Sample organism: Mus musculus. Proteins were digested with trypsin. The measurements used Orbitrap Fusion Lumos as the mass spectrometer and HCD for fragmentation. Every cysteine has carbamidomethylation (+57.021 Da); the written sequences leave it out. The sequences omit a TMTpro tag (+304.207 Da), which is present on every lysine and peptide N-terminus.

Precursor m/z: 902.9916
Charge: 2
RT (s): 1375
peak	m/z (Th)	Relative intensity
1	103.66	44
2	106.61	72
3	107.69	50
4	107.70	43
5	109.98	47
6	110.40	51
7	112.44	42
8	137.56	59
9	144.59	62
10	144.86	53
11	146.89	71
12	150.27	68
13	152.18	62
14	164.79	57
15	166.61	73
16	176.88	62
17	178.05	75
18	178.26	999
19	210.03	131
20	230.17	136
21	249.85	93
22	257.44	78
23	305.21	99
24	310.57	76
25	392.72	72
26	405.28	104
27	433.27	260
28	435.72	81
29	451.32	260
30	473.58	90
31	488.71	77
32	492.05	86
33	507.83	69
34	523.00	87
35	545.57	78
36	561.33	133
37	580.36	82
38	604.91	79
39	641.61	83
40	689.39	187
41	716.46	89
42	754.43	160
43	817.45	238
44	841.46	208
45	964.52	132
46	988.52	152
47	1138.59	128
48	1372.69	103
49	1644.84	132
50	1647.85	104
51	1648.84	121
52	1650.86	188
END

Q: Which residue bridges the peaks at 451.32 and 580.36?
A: With a residue mass of 129.04, glutamate (E) matches the gap of 129.04.

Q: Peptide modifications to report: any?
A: No, nothing to report.

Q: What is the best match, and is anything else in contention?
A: QQQQFSSSEK
Est. probability: 99%

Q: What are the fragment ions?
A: intact tag (305.21); a1 (405.28); b1 (433.27); y1 (451.32); b2 (561.33); y2 (580.36); b3 (689.39); y4 (754.43); b4 (817.45); y5 (841.46); b5 (964.52); y6 (988.52); b7 (1138.59)

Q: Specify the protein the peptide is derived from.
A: Trimeric intracellular cation channel type B (Tmem38b, Q9DAV9), residues 249 to 258.